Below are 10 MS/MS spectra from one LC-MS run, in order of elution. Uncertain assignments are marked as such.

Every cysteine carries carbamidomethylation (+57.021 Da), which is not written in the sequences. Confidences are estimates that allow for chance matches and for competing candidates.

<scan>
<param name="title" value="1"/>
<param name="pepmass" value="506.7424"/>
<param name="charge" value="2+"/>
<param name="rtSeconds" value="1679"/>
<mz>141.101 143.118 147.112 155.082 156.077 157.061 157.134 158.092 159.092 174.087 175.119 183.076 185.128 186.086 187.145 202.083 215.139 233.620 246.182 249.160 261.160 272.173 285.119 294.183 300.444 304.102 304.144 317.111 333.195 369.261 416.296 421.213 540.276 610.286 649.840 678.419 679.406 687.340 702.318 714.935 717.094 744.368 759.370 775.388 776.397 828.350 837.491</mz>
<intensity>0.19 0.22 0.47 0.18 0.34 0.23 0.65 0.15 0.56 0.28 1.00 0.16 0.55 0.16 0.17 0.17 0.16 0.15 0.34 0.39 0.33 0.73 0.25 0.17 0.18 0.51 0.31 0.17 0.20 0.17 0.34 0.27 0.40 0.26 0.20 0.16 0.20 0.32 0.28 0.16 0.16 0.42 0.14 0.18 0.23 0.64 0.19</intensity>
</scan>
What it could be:
* LASMSNDFK, 0.55
* something else, 0.45
Annotation: y1 at 147.11; y2 at 294.18; y5 at 610.29; y7 at 828.35; b2 at 185.13; a2 at 157.13

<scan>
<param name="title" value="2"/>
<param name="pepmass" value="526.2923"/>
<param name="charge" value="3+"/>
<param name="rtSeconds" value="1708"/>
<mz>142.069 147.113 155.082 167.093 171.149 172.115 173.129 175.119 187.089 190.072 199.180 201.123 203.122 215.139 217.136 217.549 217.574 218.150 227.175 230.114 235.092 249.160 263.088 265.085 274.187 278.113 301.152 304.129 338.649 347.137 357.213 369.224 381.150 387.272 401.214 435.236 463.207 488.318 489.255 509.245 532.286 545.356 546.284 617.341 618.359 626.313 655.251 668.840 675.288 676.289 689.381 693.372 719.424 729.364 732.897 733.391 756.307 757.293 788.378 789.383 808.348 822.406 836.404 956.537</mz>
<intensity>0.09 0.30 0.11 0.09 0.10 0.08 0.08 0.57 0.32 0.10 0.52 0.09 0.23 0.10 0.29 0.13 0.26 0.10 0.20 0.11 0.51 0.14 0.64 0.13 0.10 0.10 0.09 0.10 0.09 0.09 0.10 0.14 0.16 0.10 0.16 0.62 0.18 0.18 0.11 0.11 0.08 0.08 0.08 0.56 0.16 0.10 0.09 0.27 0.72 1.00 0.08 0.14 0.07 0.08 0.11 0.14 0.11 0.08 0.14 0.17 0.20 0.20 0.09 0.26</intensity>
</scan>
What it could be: unknown

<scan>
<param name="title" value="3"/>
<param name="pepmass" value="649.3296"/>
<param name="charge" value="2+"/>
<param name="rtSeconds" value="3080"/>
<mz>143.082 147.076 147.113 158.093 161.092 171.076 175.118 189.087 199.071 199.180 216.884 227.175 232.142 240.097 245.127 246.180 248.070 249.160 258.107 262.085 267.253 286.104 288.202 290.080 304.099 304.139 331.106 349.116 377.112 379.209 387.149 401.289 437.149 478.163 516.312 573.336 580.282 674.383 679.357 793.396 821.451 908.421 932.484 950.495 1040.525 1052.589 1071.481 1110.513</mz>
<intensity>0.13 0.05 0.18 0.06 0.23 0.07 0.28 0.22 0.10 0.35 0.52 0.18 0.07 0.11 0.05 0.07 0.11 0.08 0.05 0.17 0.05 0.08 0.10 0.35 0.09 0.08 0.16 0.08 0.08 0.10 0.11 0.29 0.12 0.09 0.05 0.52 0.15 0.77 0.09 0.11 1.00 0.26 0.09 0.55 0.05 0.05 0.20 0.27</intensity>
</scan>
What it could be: not identified

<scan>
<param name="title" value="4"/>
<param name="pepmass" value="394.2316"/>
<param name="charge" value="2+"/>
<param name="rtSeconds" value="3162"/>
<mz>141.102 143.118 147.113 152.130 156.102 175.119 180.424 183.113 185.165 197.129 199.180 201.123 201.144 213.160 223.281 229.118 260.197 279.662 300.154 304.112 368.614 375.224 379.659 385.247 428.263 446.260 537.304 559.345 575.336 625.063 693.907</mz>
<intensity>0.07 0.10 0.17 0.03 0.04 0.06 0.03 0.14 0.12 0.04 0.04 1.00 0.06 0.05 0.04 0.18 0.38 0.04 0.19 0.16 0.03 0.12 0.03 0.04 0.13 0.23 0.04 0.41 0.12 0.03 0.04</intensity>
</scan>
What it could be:
* DLIADLK, 0.80
* something else, 0.20
Annotation: y1 at 147.11; y2 at 260.20; y3 at 375.22; y4 at 446.26; y5 at 559.35; b2 at 229.12; a2 at 201.12; internal IAD at 300.15

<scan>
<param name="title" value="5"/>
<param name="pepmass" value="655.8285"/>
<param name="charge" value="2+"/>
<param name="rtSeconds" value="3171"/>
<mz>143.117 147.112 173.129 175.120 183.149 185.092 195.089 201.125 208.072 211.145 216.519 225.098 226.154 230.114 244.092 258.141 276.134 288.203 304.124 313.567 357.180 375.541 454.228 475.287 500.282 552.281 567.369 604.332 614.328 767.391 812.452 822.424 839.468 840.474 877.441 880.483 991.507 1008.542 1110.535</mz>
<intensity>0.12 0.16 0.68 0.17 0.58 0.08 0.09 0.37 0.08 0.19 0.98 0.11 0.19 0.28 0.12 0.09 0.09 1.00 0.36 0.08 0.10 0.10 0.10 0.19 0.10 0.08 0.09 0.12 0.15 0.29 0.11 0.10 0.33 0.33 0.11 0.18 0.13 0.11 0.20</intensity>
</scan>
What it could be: unassigned

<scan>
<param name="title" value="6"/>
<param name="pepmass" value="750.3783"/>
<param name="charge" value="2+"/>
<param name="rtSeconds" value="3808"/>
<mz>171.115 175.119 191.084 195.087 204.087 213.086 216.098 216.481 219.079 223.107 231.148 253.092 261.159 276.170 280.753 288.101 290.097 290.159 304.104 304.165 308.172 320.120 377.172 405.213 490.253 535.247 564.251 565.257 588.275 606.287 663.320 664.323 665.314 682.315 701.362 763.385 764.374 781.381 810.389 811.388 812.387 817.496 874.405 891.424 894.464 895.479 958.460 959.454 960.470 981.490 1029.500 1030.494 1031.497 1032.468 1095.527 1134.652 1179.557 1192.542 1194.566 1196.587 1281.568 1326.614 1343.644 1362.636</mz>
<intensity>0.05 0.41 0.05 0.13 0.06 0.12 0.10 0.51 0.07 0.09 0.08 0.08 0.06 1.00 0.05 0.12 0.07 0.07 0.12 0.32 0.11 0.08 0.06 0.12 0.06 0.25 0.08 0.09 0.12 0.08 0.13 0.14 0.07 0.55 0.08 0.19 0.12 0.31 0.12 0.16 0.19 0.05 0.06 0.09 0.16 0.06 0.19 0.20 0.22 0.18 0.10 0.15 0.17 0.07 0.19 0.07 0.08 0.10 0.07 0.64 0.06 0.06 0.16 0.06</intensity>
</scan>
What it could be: none found

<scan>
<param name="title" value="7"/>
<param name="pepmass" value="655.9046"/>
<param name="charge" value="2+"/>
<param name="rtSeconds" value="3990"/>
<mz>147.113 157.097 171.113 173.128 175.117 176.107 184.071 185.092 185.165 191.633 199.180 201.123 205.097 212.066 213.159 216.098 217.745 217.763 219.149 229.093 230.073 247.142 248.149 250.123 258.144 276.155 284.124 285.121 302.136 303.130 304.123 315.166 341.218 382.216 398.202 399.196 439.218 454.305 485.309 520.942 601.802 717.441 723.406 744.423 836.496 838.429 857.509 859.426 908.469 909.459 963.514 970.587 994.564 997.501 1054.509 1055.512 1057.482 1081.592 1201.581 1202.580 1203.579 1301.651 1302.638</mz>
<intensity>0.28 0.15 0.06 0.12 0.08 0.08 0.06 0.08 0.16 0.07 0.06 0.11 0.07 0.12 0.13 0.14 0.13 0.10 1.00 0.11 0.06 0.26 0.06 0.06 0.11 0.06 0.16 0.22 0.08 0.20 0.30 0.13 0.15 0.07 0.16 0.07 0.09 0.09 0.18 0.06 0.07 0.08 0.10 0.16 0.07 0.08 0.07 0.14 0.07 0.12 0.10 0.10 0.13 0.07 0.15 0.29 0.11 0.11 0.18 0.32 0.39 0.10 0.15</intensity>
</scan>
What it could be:
* VIQLLGTTPQLK, 0.85
* something else, 0.15
Annotation: y1 at 147.11; y4 at 485.31; y7 at 744.42; y8 at 857.51; y9 at 970.59; b2 at 213.16; b3 at 341.22; b4 at 454.31; a2 at 185.17

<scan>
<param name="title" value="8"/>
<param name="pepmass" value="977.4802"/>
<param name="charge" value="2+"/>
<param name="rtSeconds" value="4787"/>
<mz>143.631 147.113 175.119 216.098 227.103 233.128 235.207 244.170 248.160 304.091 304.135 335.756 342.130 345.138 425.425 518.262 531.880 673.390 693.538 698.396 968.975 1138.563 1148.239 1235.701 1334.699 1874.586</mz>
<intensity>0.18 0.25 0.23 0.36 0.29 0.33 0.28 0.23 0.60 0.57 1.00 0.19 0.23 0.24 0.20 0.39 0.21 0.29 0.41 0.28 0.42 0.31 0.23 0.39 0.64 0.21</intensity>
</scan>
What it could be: unknown

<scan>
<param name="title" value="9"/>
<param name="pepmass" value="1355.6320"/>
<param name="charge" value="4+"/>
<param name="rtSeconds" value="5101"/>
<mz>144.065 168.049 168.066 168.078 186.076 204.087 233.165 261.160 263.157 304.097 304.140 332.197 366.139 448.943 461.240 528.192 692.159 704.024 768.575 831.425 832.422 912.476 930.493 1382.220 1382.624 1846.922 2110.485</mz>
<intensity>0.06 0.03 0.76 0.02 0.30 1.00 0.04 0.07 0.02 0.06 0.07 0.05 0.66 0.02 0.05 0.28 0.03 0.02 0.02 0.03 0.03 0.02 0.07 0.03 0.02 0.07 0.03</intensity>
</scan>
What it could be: no peptide assigned

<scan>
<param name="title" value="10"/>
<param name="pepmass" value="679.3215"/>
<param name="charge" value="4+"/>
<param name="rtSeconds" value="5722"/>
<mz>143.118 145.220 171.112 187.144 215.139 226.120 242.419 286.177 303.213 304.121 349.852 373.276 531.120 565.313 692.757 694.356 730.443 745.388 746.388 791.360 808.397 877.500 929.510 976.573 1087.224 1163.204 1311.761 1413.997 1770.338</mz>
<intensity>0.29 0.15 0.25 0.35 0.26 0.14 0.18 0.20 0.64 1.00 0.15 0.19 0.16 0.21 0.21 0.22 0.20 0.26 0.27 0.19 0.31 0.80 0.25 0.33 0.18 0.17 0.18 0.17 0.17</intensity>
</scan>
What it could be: no confident match

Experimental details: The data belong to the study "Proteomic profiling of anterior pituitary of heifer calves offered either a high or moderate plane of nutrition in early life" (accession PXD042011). The sample is from Bos taurus. The sample: material: anterior pituitary; time: 21 weeks of age. Cleavage enzyme: trypsin. Spectra from Q Exactive HF, fragmentation method HCD.